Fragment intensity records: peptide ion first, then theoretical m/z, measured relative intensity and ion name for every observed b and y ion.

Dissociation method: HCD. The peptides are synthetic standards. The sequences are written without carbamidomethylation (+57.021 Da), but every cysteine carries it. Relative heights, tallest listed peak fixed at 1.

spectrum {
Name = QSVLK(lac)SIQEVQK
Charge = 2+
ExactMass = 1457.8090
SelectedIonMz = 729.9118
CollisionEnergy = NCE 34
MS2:
147.11 ... 0.171 (y1) | 216.10 ... 0.293 (b2)
275.17 ... 0.253 (y2) | 315.17 ... 0.397 (b3)
374.24 ... 0.201 (y3) | 428.25 ... 0.102 (b4)
503.28 ... 0.224 (y4) | 516.29 ... 0.050 (y8++)
572.83 ... 0.038 (y9++) | 628.37 ... 0.031 (b5)
631.34 ... 0.250 (y5) | 744.43 ... 0.244 (y6)
831.46 ... 1.000 (y7) | 1031.57 ... 0.564 (y8)
1144.66 ... 0.395 (y9) | 1243.73 ... 0.148 (y10)
1330.76 ... 0.048 (y11)
}

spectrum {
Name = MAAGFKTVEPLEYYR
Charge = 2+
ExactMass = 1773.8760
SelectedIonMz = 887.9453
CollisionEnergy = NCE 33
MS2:
175.12 ... 0.215 (y1) | 338.18 ... 0.074 (y2)
501.25 ... 0.207 (y3) | 630.29 ... 0.064 (y4)
743.37 ... 0.022 (y5) | 840.43 ... 1.000 (y6)
969.47 ... 0.698 (y7) | 1068.54 ... 0.518 (y8)
1169.58 ... 0.996 (y9)
}

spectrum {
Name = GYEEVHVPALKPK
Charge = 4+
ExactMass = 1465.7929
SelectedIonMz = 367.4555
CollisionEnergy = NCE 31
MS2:
147.11 ... 0.617 (y1) | 186.63 ... 0.046 (y3++)
221.09 ... 0.242 (b2) | 243.18 ... 0.115 (y4++)
244.17 ... 0.779 (y2) | 297.19 ... 0.074 (y8+++)
327.22 ... 1.000 (y6++) | 330.21 ... 0.128 (y9+++)
372.26 ... 0.312 (y3) | 373.23 ... 0.110 (y10+++)
376.76 ... 0.076 (y7++) | 416.24 ... 0.031 (y11+++)
445.28 ... 0.217 (y8++) | 479.18 ... 0.005 (b4)
485.34 ... 0.432 (y4) | 494.82 ... 0.177 (y9++)
548.28 ... 0.084 (b10++) | 556.38 ... 0.258 (y5)
559.34 ... 0.015 (y10++) | 623.86 ... 0.010 (y11++)
653.43 ... 0.890 (y6) | 715.30 ... 0.012 (b6)
752.50 ... 0.033 (y7)
}

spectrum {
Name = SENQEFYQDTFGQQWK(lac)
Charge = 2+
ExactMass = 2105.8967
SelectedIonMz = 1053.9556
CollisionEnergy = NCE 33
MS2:
217.08 ... 0.161 (b2) | 219.13 ... 0.812 (y1)
331.12 ... 0.115 (b3) | 405.21 ... 1.000 (y2)
459.18 ... 0.160 (b4) | 533.27 ... 0.172 (y3)
588.23 ... 0.225 (b5) | 718.35 ... 0.045 (y5)
735.29 ... 0.109 (b6) | 865.42 ... 0.053 (y6)
898.36 ... 0.059 (b7) | 966.47 ... 0.032 (y7)
1026.42 ... 0.033 (b8)
}

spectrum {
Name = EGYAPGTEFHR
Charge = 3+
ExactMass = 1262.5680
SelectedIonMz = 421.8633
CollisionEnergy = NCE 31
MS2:
156.59 ... 0.009 (y2++) | 175.12 ... 0.211 (y1)
187.07 ... 0.061 (b2) | 230.13 ... 0.036 (y3++)
294.65 ... 0.009 (y4++) | 312.18 ... 0.067 (y2)
345.17 ... 0.010 (y5++) | 350.13 ... 0.015 (b3)
373.68 ... 0.060 (y6++) | 422.21 ... 1.000 (y7++)
457.73 ... 0.053 (y8++) | 459.25 ... 0.115 (y3)
518.22 ... 0.002 (b5) | 539.26 ... 0.003 (y9++)
567.77 ... 0.006 (y10++) | 588.29 ... 0.105 (y4)
689.34 ... 0.101 (y5) | 746.36 ... 0.316 (y6)
843.41 ... 0.040 (y7)
}

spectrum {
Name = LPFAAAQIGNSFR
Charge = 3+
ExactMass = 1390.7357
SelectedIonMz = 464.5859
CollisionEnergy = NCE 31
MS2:
175.12 ... 0.183 (y1) | 205.11 ... 0.003 (y3++)
211.14 ... 0.050 (b2) | 322.19 ... 0.037 (y2)
347.19 ... 0.016 (y6++) | 358.21 ... 0.042 (b3)
409.22 ... 0.153 (y3) | 429.25 ... 0.081 (b4)
446.74 ... 0.002 (y8++) | 482.25 ... 0.016 (y9++)
500.29 ... 0.212 (b5) | 523.26 ... 0.326 (y4)
571.32 ... 0.212 (b6) | 580.28 ... 1.000 (y5)
591.31 ... 0.001 (y11++) | 693.37 ... 0.297 (y6)
699.38 ... 0.273 (b7) | 812.47 ... 0.013 (b8)
821.43 ... 0.009 (y7) | 869.49 ... 0.002 (b9)
892.46 ... 0.002 (y8) | 963.50 ... 0.002 (y9)
1034.54 ... 0.006 (y10)
}

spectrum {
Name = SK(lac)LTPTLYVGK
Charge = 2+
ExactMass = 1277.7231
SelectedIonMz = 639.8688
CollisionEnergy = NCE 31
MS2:
147.11 ... 0.321 (y1) | 204.13 ... 0.225 (y2)
288.16 ... 1.000 (b2) | 303.20 ... 0.181 (y3)
401.24 ... 0.395 (b3) | 439.75 ... 0.010 (y8++)
466.27 ... 0.177 (y4) | 502.29 ... 0.061 (b4)
538.31 ... 0.005 (b9++) | 579.35 ... 0.022 (y5)
680.40 ... 0.006 (y6) | 700.39 ... 0.004 (b6)
777.45 ... 0.579 (y7) | 878.50 ... 0.334 (y8)
991.58 ... 0.321 (y9) | 1132.62 ... 0.008 (b10)
}

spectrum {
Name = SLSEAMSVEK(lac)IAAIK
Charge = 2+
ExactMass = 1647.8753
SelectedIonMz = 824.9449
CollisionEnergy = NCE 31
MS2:
147.11 ... 0.418 (y1) | 201.12 ... 1.000 (b2)
260.20 ... 0.165 (y2) | 288.16 ... 0.502 (b3)
331.23 ... 0.134 (y3) | 402.27 ... 0.375 (y4)
417.20 ... 0.146 (b4) | 488.24 ... 0.123 (b5)
515.36 ... 0.195 (y5) | 581.33 ... 0.009 (y10++)
695.35 ... 0.317 (b13++) | 706.31 ... 0.170 (b7)
715.47 ... 0.091 (y6) | 781.43 ... 0.052 (y14++)
844.51 ... 0.338 (y7) | 934.42 ... 0.066 (b9)
943.58 ... 0.253 (y8) | 1030.61 ... 0.623 (y9)
1161.65 ... 0.530 (y10) | 1232.69 ... 0.229 (y11)
1361.73 ... 0.050 (y12) | 1448.77 ... 0.104 (y13)
}

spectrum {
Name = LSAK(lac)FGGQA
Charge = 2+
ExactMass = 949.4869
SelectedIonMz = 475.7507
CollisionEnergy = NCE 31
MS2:
201.12 ... 0.640 (b2) | 218.11 ... 0.356 (y2)
272.16 ... 0.651 (b3) | 275.14 ... 0.170 (y3)
310.18 ... 0.055 (b5++) | 332.16 ... 0.249 (y4)
338.69 ... 0.634 (b6++) | 367.20 ... 0.267 (b7++)
431.23 ... 0.069 (b8++) | 472.28 ... 1.000 (b4)
479.22 ... 0.343 (y5) | 619.34 ... 0.381 (b5)
676.37 ... 0.290 (b6) | 679.34 ... 0.029 (y6)
733.39 ... 0.287 (b7) | 837.41 ... 0.030 (y8)
861.45 ... 0.198 (b8)
}

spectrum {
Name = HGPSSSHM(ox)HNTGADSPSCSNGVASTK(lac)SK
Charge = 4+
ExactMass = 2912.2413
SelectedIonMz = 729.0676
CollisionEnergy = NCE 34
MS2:
195.09 ... 0.185 (b2) | 478.19 ... 0.221 (b14+++)
535.31 ... 0.252 (y4) | 622.34 ... 0.394 (y5)
693.38 ... 1.000 (y6) | 716.79 ... 0.499 (b14++)
760.30 ... 0.655 (b15++) | 849.47 ... 0.321 (y8)
1050.54 ... 0.276 (y10)
}